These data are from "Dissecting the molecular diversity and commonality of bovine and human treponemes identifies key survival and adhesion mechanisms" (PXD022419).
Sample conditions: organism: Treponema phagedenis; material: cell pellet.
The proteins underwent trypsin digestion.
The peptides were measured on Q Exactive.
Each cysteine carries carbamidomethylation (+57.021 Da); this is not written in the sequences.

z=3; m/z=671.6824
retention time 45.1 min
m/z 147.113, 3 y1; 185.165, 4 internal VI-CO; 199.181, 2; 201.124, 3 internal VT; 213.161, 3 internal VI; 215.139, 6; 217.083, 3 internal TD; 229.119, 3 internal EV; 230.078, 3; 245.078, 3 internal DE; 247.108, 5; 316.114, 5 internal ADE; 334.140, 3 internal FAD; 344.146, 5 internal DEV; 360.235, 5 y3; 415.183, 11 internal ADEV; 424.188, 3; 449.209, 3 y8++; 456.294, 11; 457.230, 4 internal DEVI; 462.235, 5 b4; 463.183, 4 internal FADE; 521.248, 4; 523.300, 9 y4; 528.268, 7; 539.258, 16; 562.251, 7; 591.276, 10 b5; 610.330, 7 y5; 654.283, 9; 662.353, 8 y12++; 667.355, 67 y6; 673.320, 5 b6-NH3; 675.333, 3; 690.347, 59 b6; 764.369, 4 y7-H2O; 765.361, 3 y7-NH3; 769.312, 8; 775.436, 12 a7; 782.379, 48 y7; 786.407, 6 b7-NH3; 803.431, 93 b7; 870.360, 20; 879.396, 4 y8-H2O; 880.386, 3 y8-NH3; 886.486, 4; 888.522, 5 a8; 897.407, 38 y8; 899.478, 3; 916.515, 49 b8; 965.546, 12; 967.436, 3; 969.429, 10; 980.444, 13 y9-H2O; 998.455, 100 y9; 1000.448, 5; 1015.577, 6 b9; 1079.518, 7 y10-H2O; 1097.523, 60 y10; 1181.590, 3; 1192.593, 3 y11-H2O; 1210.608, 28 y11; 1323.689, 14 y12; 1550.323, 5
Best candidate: KFADEVIIVTDDGSYGRK
Estimated probability: 99%
Modifications: none; Chemical formula: C89H141N23O30; Precursor error: +1.9 ppm; Intensity explained: 83%; Bonds covered: 13 of 17; Protein: Sulfide dehydrogenase subunit beta (sudB, A0A0B7GTU7); Precursor neutral mass: 2012.025 Da